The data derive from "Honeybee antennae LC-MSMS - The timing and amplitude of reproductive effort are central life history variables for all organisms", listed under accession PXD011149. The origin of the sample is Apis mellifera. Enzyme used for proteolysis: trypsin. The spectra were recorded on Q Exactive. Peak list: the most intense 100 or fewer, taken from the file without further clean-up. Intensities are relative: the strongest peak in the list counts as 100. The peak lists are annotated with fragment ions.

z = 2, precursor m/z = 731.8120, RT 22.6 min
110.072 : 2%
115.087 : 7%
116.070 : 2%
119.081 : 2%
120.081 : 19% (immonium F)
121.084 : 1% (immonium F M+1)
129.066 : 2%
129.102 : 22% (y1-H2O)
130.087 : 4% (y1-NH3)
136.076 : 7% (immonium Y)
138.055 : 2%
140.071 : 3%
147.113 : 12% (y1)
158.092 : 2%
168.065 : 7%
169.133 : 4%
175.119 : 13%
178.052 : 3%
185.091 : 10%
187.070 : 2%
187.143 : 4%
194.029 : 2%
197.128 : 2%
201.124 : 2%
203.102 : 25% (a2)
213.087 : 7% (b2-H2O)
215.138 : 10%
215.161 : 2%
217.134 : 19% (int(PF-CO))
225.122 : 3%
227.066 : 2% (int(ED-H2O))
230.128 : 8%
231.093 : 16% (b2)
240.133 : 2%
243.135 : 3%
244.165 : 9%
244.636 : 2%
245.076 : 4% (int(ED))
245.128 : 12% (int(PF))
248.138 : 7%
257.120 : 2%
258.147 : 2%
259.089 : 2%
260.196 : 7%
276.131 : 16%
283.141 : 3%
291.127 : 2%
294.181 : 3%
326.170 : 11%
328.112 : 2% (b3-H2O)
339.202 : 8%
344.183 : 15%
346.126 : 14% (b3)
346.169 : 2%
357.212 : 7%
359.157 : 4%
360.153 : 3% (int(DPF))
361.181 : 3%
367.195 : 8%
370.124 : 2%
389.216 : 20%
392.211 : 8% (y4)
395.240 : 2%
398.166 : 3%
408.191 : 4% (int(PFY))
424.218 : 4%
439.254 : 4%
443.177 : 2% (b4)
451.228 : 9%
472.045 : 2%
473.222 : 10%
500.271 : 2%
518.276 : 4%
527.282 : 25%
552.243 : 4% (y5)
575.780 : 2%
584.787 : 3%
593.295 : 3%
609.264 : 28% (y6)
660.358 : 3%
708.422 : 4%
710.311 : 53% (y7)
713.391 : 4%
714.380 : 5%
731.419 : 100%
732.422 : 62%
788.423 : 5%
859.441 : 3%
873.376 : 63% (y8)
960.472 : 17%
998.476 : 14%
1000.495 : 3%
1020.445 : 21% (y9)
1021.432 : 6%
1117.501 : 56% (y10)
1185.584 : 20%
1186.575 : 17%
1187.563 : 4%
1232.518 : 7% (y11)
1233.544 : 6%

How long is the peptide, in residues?
Residues: 13.

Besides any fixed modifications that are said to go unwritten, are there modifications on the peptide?
Yes; carbamidomethylation on C9.

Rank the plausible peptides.
TEDPFYTGC[+57.0215]GSTK (99%)
Likely also present: QFPQGDQTVVGER, charge 2, m/z 730.86; its peaks: 175.12 = y1, 361.18 = y3, 788.42 = y7, 960.47 = y9, 1185.58 = y11